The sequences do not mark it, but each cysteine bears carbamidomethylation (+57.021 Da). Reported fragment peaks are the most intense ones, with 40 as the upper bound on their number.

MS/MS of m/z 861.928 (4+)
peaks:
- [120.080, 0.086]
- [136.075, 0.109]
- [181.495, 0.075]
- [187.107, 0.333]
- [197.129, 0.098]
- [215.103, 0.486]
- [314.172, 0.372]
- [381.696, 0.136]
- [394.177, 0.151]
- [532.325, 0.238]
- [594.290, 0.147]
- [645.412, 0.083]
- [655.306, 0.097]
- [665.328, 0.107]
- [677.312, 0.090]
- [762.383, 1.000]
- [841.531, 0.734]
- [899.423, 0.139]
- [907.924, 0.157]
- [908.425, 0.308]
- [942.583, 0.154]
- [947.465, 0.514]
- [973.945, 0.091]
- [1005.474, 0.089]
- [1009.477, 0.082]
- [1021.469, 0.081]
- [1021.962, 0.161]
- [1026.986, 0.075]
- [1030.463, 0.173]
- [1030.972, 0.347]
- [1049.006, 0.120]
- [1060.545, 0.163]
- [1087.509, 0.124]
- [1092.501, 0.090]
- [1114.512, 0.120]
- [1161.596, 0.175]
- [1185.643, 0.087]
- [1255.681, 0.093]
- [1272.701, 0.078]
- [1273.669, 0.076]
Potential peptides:
#1 EEAYHAGLIHTQFTTDMNISNETPVIPIFR (0.90)
Formula: C154H234N40O48S; Calculated mass: 3443.6820 Da; Taxon: Toxoplasma gondii; Precursor neutral mass: 3443.683 Da; Order not fixed by the main ion series: E1-D16, M17-N18, S20-E22, P24-V25, P27-R30
Marked peaks: 532.325 y4 | 645.412 y5 | 841.531 y7 | 942.583 y8 | 1272.701 y11 | 907.924 b16(2+) | 1030.463 b18(2+) | 1255.681 y11-NH3 | 899.423 b16-NH3(2+) | 1021.469 b18-H2O(2+) | 1021.962 b18-NH3(2+) | 120.080 imm(F) | 136.075 imm(Y) | 908.425 b16(2+) M+1 | 1030.972 b18(2+) M+1

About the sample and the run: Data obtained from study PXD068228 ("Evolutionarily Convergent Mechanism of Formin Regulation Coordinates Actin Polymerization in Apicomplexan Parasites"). The sample was obtained from Toxoplasma gondii ME49. Experimental condition: strain: ME49; extract: in-gel tryptic digest. The proteins had been digested by trypsin. Source instrument: Orbitrap Eclipse.